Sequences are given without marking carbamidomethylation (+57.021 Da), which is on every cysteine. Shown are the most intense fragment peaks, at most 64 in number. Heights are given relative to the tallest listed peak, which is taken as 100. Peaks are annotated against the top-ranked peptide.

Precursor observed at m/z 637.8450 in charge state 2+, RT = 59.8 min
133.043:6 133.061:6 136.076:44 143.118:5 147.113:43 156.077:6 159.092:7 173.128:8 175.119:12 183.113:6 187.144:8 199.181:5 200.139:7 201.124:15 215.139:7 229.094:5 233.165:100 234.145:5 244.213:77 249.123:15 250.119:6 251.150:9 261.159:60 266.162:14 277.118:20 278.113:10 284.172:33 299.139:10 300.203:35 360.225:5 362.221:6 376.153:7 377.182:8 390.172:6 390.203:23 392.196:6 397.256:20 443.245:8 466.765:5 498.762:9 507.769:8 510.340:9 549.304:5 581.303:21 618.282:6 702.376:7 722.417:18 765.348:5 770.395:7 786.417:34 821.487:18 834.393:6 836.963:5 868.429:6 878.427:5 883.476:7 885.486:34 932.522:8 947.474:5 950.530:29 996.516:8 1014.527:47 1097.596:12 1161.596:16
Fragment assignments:
m/z 147.113: y_1
m/z 284.172: y_2
m/z 397.256: y_3
m/z 510.340: y_4
m/z 786.417: y_6
m/z 885.486: y_7
m/z 443.245: y_7++
m/z 1014.527: y_8
m/z 507.769: y_8++
m/z 1161.596: y_9
m/z 581.303: y_9++
m/z 261.159: b_2
m/z 390.203: b_3
m/z 765.348: b_6
m/z 878.427: b_7
m/z 266.162: y_2-H2O
m/z 722.417: y_6-CH4SO
m/z 821.487: y_7-CH4SO
m/z 950.530: y_8-CH4SO
m/z 996.516: y_8-H2O
m/z 498.762: y_8-H2O++
m/z 1097.596: y_9-CH4SO
m/z 549.304: y_9-CH4SO++
m/z 233.165: a_2
m/z 249.123: int FE-CO
m/z 251.150: int IH
m/z 277.118: int FE
m/z 376.153: int EVM[Oxidation]
m/z 390.172: int M[Oxidation]EI
Rank 1: IFEVM[Oxidation]EIIHK
Conf.: very high, 99%
Explained intensity: 63% | Backbone bonds with an ion: 8 of 9 | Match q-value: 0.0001 | Residues the ladder does not order: M5-E6

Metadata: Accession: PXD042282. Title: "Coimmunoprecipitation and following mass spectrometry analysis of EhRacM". Sample: Entamoeba histolytica HM-1:IMSS. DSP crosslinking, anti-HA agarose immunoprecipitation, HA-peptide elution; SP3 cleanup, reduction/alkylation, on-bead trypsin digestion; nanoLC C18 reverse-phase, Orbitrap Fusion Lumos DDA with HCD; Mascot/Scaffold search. Experimental condition: strain: HM-1:IMSS; material: trophozoites; genotype: HA-EhRacM overexpression; treatment: DSP crosslinking; medium: BIS medium; extract: anti-HA co-immunoprecipitation eluate. The enzyme used for digestion was trypsin. What were the spectra measured on? Orbitrap Fusion Lumos.